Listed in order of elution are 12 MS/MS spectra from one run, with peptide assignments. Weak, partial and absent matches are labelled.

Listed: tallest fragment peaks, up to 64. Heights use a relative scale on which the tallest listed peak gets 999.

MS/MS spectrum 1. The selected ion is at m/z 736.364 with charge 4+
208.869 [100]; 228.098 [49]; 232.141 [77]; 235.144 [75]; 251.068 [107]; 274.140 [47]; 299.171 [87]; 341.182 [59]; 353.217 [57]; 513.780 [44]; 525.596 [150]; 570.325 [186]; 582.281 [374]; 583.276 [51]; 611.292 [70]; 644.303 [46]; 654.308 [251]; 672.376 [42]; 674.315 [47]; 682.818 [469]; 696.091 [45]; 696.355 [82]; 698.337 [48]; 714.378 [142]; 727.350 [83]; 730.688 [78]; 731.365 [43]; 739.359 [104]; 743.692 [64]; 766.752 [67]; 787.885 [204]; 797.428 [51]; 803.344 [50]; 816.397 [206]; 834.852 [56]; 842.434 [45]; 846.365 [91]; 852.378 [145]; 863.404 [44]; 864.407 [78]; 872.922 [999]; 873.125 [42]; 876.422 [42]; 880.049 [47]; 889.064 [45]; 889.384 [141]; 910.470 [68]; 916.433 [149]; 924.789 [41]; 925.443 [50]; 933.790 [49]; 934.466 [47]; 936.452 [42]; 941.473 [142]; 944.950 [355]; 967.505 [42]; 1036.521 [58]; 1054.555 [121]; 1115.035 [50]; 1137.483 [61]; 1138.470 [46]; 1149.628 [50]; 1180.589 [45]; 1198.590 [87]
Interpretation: GSP[Oxidation]GKTGLP[Oxidation]GGLGSP[Oxidation]GPIGPSGNRGYSGAEGR
Match probability: 0.35
Matched peaks:
| m/z | ion |
|---|---|
| 872.922 | y18²⁺ |
| 682.818 | y14²⁺ |
| 582.281 | y18³⁺ |
| 944.950 | y20²⁺ |
| 654.308 | y13²⁺ |
| 816.397 | y17²⁺ |
| 787.885 | y16²⁺ |
| 570.325 | int(P[Oxidation]GKTGL) |
| 525.596 | y16³⁺ |
| 916.433 | y19²⁺ |
| 941.473 | b11 |
| 714.378 | b8 |
| 1054.555 | b12 |
| 739.359 | y15²⁺ |
| 299.171 | int(P[Oxidation]GK) |
| 1198.590 | b14 |
| 696.355 | b8-H2O |
| 864.407 | y18-NH3²⁺ |
| 232.141 | y2 |
| 611.292 | y19³⁺ |
| 910.470 | b21²⁺ |
| 743.692 | y24³⁺ |
| 341.182 | int(GLP[Oxidation]G) |
| 583.276 | b7-H2O |
| 1115.035 | y24²⁺ |
| 228.098 | int(P[Oxidation]GG) |
| 674.315 | y14-NH3²⁺ |
| 1180.589 | b14-H2O |

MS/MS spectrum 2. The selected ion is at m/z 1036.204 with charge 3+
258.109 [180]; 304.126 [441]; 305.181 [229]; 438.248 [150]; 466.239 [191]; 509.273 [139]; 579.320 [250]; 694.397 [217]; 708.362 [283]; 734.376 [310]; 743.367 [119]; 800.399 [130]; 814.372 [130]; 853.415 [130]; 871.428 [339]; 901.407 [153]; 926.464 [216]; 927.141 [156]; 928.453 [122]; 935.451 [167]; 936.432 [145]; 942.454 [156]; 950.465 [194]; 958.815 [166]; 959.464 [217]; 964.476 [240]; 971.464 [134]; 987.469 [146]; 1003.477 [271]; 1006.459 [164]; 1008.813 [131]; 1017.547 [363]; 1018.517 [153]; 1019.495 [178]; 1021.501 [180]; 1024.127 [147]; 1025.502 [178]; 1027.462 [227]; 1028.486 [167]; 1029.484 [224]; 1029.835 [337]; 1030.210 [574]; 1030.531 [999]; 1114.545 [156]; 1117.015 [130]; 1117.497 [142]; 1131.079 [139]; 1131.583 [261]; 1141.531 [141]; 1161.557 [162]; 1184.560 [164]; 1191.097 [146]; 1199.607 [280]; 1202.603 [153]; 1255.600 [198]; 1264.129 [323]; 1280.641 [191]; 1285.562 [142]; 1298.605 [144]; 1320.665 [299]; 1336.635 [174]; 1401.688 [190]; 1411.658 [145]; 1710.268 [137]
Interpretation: TINHLEHNNQTLTSDKNRLTVELESAK as its M+1 isotope
Match probability: 0.90
Matched peaks:
| m/z | ion |
|---|---|
| 1264.129 | y22²⁺ |
| 1320.665 | y23²⁺ |
| 708.362 | b6 |
| 1199.607 | y21²⁺ |
| 1131.583 | y20²⁺ isotope |
| 579.320 | b5 |
| 305.181 | y3 |
| 694.397 | y12²⁺ |
| 959.464 | b8 |
| 926.464 | y24³⁺ |
| 1255.600 | y22-NH3²⁺ |
| 466.239 | b4 |
| 1191.097 | y21-NH3²⁺ |
| 1131.079 | y20²⁺ |

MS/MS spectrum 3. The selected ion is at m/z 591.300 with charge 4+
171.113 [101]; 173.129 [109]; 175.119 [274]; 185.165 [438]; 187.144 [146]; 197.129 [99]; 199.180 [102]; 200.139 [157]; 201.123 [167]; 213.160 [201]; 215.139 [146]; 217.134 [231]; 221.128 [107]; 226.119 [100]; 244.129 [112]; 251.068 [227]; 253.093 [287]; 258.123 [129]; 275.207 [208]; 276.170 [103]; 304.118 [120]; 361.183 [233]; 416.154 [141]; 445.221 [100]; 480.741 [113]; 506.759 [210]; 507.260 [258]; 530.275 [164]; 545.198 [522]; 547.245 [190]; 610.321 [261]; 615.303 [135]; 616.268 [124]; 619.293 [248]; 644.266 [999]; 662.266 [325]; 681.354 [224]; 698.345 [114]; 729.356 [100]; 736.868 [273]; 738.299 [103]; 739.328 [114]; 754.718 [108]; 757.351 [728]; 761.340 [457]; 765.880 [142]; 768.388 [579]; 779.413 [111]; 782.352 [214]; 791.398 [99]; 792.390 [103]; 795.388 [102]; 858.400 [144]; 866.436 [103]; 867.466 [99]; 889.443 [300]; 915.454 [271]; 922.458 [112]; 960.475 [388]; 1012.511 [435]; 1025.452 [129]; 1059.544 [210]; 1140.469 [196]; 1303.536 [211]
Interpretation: VGLTFKNEPNCVVAKVDADGER as its M+1 isotope
Match probability: 0.85
Lower-ranked matches: VGLTFKN[+0.9840]EPNCVVAKVDADGER - 0.05
Matched peaks under the best match:
| m/z | ion |
|---|---|
| 644.266 | y6-H2O |
| 761.340 | y7 |
| 960.475 | y9 |
| 662.266 | y6 |
| 889.443 | y8 |
| 175.119 | y1 |
| 736.868 | b14²⁺ |
| 361.183 | y3 |
| 1059.544 | y10 |
| 547.245 | y5 |
| 530.275 | y10²⁺ |
| 858.400 | y16²⁺ |
| 615.303 | y17³⁺ |
| 480.741 | y9²⁺ |
| 922.458 | y17²⁺ |
| 754.718 | y21³⁺ |
| 792.390 | y15-H2O²⁺ |
| 445.221 | y8²⁺ |

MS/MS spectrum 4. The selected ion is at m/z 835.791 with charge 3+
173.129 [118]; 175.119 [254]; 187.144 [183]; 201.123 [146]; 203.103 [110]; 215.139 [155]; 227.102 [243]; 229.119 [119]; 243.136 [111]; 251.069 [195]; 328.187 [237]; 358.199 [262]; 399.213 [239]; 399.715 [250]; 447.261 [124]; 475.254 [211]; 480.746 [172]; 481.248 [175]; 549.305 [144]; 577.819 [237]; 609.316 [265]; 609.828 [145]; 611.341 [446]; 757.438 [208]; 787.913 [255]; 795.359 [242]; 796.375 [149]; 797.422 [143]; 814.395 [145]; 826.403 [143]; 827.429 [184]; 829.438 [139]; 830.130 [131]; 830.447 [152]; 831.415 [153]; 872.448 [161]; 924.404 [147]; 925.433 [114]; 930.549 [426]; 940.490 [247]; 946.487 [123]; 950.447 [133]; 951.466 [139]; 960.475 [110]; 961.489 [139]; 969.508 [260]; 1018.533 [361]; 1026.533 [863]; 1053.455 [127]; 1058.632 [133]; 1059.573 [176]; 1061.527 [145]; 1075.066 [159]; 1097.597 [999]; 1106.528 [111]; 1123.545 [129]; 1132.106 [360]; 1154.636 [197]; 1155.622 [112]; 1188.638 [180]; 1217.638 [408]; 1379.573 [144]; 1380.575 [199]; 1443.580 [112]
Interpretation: KINLGVGAYRDDSGKPYVLPSVR as its M+1 isotope
Match probability: 0.90
Matched peaks:
| m/z | ion |
|---|---|
| 930.549 | y8 |
| 1018.533 | y19²⁺ |
| 1132.106 | y21²⁺ |
| 787.913 | b15²⁺ |
| 175.119 | y1 |
| 940.490 | y17²⁺ |
| 827.429 | b16-H2O²⁺ |
| 1188.638 | y22²⁺ |
| 1075.066 | y20²⁺ |
| 1058.632 | y9 |

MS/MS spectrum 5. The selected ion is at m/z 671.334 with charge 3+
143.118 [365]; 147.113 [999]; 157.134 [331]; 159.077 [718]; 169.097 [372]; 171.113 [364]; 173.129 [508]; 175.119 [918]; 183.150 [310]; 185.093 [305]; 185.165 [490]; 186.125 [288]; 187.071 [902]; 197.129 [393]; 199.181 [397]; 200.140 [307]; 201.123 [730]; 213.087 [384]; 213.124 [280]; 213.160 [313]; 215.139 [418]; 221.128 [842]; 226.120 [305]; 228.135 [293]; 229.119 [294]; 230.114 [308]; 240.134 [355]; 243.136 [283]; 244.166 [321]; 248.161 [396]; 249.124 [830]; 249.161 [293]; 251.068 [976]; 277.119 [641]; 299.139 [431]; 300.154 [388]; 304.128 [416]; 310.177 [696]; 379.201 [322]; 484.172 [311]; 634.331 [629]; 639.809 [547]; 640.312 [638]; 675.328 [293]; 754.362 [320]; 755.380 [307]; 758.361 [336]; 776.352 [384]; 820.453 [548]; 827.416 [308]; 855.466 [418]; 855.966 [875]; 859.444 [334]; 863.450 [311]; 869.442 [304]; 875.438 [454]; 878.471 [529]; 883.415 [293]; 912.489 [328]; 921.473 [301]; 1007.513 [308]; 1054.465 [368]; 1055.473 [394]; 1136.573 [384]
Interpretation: KGTMQETVEEGEEFLKR as its M+1 isotope
Match probability: 0.70
Matched peaks:
| m/z | ion |
|---|---|
| 175.119 | y1 |
| 878.471 | y7 |
| 875.438 | b8 |
| 1136.573 | y9 |
| 776.352 | b7 |
| 169.097 | b2-NH3 |
| 758.361 | b7-H2O |
| 1007.513 | y8 |
| 200.140 | y3-NH3²⁺ |
| 186.125 | b2 |

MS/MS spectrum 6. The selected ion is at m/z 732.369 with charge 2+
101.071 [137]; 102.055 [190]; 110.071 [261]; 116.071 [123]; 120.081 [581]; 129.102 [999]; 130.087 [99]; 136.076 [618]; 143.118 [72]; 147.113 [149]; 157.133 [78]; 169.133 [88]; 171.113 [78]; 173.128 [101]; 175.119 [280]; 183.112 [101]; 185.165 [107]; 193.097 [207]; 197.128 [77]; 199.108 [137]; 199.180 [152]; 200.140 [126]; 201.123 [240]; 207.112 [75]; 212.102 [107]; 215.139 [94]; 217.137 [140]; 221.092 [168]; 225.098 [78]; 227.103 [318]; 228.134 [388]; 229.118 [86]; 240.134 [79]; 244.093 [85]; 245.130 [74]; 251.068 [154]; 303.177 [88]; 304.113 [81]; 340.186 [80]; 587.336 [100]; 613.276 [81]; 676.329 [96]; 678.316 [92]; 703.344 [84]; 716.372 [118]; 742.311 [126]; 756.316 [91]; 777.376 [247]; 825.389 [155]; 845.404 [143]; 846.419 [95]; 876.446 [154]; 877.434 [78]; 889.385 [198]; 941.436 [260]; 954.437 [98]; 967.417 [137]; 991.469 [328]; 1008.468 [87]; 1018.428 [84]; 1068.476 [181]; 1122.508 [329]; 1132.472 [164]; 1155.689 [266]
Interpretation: GGIIMDVTTAEEAR as its M+1 isotope
Match probability: 0.99
Matched peaks:
| m/z | ion |
|---|---|
| 228.134 | b3 |
| 1122.508 | y10 |
| 991.469 | y9 |
| 175.119 | y1 |
| 777.376 | y7 |
| 102.055 | E immonium |
| 876.446 | y8 |
| 200.140 | a3 |
| 676.329 | y6 |

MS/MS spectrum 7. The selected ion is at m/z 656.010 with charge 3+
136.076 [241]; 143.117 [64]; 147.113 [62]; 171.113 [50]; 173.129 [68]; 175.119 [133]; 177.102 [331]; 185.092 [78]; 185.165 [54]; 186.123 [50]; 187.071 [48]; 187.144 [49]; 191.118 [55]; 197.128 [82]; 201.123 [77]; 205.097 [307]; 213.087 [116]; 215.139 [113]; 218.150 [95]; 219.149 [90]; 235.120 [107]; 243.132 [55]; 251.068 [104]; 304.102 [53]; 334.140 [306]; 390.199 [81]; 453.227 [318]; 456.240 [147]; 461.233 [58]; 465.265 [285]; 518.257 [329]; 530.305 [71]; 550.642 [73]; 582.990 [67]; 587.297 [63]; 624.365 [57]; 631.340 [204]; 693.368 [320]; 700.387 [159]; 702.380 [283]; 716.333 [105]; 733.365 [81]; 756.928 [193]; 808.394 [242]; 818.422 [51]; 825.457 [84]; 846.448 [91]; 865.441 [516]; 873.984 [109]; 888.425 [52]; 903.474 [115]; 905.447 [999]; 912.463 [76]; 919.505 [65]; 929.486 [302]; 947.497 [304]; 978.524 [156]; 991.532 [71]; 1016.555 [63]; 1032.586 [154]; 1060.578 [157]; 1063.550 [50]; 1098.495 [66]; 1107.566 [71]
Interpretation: QGYRVELTIPDYNLQR as its M+1 isotope
Match probability: 0.65
Lower-ranked matches: QGYRVELTLPDYNIQR as its M+1 isotope - 0.35
Matched peaks under the best match:
| m/z | ion |
|---|---|
| 905.447 | y7 |
| 693.368 | y5 |
| 453.227 | y7²⁺ |
| 947.497 | b8 |
| 929.486 | b8-H2O |
| 808.394 | y6 |
| 136.076 | Y immonium |
| 1060.578 | b9 |
| 1032.586 | a9 |
| 175.119 | y1 |
| 716.333 | b6-NH3 |
| 846.448 | b7 |
| 733.365 | b6 |
| 530.305 | y4 |
| 919.505 | a8 |
| 587.297 | b5-NH3 |
| 888.425 | y7-NH3 |

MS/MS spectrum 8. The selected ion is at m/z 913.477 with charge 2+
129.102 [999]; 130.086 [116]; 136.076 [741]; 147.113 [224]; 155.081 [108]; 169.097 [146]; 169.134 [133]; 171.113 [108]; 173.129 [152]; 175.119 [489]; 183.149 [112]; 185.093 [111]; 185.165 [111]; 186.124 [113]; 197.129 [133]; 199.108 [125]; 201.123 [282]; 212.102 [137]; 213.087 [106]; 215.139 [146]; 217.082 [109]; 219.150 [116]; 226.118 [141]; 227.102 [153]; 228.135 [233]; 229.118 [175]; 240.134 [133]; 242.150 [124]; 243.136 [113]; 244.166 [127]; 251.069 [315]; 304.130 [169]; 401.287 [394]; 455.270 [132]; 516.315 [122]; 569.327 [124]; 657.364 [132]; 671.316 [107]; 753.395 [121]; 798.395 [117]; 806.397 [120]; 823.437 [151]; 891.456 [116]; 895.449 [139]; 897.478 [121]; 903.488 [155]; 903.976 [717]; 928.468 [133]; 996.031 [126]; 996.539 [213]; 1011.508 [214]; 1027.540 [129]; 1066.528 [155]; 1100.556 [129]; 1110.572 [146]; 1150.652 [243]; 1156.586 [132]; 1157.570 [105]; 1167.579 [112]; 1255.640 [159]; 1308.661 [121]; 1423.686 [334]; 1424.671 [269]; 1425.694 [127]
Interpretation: RLGQNPSPSELEDLIR as its M+2 isotope
Match probability: 0.70
Matched peaks:
| m/z | ion |
|---|---|
| 903.976 | p-NH3²⁺ |
| 175.119 | y1 |
| 401.287 | y3 |
| 1423.686 | b13 |
| 1255.640 | y11 |
| 903.488 | p-H2O²⁺ |
| 1066.528 | b10 |
| 455.270 | b4 |
| 569.327 | b5 |
| 516.315 | y4 |
| 753.395 | b7 |
| 1308.661 | b12 |

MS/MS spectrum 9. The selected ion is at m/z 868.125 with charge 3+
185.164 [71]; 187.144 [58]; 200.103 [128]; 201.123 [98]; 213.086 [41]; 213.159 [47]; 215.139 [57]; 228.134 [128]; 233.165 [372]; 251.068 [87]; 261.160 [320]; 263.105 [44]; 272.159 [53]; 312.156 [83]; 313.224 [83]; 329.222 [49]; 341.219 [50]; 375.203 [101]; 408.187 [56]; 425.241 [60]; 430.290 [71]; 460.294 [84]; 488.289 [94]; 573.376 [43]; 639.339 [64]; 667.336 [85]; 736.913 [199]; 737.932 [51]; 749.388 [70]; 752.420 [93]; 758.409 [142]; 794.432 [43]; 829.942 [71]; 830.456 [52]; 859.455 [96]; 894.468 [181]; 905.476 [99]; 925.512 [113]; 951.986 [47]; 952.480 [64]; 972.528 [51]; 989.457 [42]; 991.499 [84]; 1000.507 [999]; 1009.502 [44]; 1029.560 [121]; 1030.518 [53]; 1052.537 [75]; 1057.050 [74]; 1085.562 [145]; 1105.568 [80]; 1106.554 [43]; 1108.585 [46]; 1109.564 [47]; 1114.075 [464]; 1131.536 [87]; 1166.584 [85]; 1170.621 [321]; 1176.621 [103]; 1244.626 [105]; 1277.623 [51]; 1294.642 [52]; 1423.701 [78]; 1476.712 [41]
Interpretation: IFIGGLPDEADAESIKQSLADRVR as its M+2 isotope
Match probability: 0.90
Matched peaks:
| m/z | ion |
|---|---|
| 1000.507 | y18²⁺ |
| 1114.075 | y21²⁺ |
| 233.165 | a2 |
| 1170.621 | y22²⁺ |
| 261.160 | b2 |
| 736.913 | y13²⁺ |
| 894.468 | y16²⁺ |
| 1085.562 | y20²⁺ |
| 228.134 | int(IGG) |
| 375.203 | int(FIGG) |
| 201.123 | int(SI) |
| 488.289 | b5 |
| 460.294 | a5 |
| 991.499 | y18-H2O²⁺ |
| 1105.568 | y21-NH3²⁺ |
| 1057.050 | y19²⁺ |
| 430.290 | y3 |
| 829.942 | y15²⁺ |
| 952.480 | y17²⁺ isotope |
| 272.159 | int(SLA) |
| 341.219 | int(IGGL) |
| 951.986 | y17²⁺ |
| 794.432 | y14²⁺ |
| 213.086 | int(PD) |

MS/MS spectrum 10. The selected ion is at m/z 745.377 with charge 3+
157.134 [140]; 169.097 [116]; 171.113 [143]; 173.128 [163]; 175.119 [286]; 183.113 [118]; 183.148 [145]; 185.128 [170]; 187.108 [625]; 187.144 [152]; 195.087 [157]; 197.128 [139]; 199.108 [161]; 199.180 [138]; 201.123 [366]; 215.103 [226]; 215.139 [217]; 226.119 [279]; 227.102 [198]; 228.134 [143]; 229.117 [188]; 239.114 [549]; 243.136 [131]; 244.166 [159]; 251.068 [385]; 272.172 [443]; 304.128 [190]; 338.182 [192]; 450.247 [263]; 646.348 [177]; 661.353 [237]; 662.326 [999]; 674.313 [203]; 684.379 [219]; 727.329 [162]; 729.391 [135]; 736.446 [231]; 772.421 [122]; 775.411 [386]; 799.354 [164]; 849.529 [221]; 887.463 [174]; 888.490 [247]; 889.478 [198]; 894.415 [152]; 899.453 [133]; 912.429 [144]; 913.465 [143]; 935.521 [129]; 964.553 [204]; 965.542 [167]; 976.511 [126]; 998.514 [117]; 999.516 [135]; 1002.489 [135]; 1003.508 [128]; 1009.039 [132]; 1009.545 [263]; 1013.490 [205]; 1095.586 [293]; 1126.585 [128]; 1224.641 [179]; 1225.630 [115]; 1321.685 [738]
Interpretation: THVDCDKLPEMDLSLFITR as its M+1 isotope
Match probability: 0.90
Matched peaks:
| m/z | ion |
|---|---|
| 1321.685 | y11 |
| 239.114 | b2 |
| 1095.586 | y9 |
| 175.119 | y1 |
| 661.353 | y11²⁺ |
| 736.446 | y6 |
| 849.529 | y7 |
| 964.553 | y8 |
| 338.182 | b3 |
| 1224.641 | y10 |
| 799.354 | b7 |
| 894.415 | b8-H2O |
| 912.429 | b8 |

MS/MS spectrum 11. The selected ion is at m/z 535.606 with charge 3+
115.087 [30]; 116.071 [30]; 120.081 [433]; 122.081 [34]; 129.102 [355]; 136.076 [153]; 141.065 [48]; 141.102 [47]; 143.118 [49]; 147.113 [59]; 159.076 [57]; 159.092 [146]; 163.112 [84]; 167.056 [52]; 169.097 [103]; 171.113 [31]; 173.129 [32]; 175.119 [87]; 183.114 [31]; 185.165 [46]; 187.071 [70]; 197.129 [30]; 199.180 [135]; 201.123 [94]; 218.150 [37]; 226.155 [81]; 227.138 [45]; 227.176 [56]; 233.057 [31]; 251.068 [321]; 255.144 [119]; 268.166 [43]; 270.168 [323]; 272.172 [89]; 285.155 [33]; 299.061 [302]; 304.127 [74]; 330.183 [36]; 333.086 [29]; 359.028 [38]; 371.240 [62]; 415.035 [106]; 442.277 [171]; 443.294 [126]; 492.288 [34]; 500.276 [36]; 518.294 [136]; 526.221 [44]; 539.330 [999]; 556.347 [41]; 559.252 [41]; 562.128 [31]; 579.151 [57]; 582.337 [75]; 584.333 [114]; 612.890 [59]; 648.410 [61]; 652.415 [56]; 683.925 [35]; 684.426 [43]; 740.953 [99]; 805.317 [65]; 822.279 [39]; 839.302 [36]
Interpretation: LICDNMDFIPAVPR as its M+1 isotope
Match probability: 0.90
Matched peaks:
| m/z | ion |
|---|---|
| 539.330 | y5 |
| 120.081 | F immonium |
| 270.168 | y5²⁺ |
| 442.277 | y4 |
| 199.180 | a2 |
| 255.144 | y2-NH3 |
| 169.097 | int(PA) |
| 272.172 | y2 |
| 175.119 | y1 |
| 805.317 | b7 |
| 371.240 | y3 |
| 227.176 | b2 |
| 652.415 | y6 |
| 143.118 | int(AV-CO) |
| 141.102 | int(PA-CO) |
| 268.166 | int(PAV) |
| 559.252 | b5 |
| 330.183 | b3 |
| 171.113 | int(AV) |
| 197.129 | int(VP) |
| 333.086 | int(CDN) |

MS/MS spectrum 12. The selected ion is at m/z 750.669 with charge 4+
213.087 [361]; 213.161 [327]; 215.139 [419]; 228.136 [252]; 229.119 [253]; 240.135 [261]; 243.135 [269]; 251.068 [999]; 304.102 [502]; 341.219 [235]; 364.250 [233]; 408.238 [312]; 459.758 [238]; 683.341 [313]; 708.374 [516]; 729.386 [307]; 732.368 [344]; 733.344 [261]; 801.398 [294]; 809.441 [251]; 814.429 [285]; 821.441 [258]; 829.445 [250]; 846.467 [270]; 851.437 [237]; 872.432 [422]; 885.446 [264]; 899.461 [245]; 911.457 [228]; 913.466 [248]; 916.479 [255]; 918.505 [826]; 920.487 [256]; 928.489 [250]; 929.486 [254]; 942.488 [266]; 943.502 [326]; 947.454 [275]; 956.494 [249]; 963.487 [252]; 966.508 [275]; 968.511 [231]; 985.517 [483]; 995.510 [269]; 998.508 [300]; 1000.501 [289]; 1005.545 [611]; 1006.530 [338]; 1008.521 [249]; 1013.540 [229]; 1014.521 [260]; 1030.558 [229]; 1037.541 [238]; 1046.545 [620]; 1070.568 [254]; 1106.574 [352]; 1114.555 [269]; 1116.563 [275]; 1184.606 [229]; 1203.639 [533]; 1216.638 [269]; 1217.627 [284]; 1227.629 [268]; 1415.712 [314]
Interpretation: VIVKLSLTFGPSN[Deamidated]ILPDPTSPLQEYLR as its M+1 isotope
Match probability: 0.65
Lower-ranked matches: VIVKLSLTFGPSNILPDPTSPLQEYLR as its M+2 isotope - 0.20
Matched peaks under the best match:
| m/z | ion |
|---|---|
| 918.505 | y7 |
| 1005.545 | y8 |
| 1203.639 | y10 |
| 708.374 | y5 |
| 1106.574 | y9 |
| 213.161 | b2 |
| 1415.712 | y12 |
| 1114.555 | y20-H2O²⁺ |
| 821.441 | y6 |
| 929.486 | y25³⁺ |
| 913.466 | y16-H2O²⁺ |
| 459.758 | y7²⁺ |

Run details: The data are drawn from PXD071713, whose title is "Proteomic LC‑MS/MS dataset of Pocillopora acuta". Derived from Pocillopora acuta. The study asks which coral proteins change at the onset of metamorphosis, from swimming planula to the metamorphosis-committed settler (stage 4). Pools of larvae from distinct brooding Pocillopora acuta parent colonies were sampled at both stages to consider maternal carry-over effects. Experimental condition: material: whole larvae (pool of 10); time: planula larva. The proteins had been digested by trypsin. MS2 spectra: HCD, acquired on Q Exactive HF.